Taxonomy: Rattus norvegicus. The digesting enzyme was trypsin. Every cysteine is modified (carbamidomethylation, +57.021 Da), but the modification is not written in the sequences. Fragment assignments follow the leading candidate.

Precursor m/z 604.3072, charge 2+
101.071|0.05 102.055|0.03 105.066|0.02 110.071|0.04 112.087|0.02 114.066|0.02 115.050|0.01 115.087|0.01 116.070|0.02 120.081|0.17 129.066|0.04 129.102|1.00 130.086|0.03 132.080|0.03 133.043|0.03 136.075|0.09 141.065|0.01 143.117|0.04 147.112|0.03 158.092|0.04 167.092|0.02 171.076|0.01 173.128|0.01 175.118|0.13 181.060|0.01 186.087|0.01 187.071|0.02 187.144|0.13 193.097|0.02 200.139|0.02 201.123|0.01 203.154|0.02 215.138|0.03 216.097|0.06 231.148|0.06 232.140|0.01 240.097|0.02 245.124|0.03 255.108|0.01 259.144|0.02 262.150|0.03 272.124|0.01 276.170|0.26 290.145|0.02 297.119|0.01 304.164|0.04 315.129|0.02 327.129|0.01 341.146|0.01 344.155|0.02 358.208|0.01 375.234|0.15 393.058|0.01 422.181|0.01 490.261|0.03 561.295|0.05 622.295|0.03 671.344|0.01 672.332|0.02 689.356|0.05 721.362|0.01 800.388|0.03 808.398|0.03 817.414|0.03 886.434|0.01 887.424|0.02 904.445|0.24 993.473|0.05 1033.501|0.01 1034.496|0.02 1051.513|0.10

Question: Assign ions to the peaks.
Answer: 175.12 y1+; 262.15 y2+; 375.23 y3+; 490.26 y4+; 561.30 y5+; 689.36 y6+; 817.41 y7+; 904.45 y8+; 1051.51 y9+; 304.16 b2+; 158.09 y1-NH3+; 245.12 y2-NH3+; 358.21 y3-NH3+; 671.34 y6-H2O+; 672.33 y6-NH3+; 800.39 y7-NH3+; 886.43 y8-H2O+; 887.42 y8-NH3+; 129.10 a1+; 276.17 a2+; 173.13 int. LS-CO; 187.07 int. AD; 201.12 int. LS; 216.10 int. SQ; 315.13 int. QAD; 344.16 int. SQQ; 101.07 immonium Q; 112.09 immonium R-NH3; 120.08 immonium F

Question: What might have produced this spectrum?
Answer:
* (carb)-IFSQQADLSR (85%)

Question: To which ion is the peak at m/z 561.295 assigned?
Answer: The peak at m/z 561.295 belongs to y5+, i.e. the last 5 residues (ADLSR), charge 1+.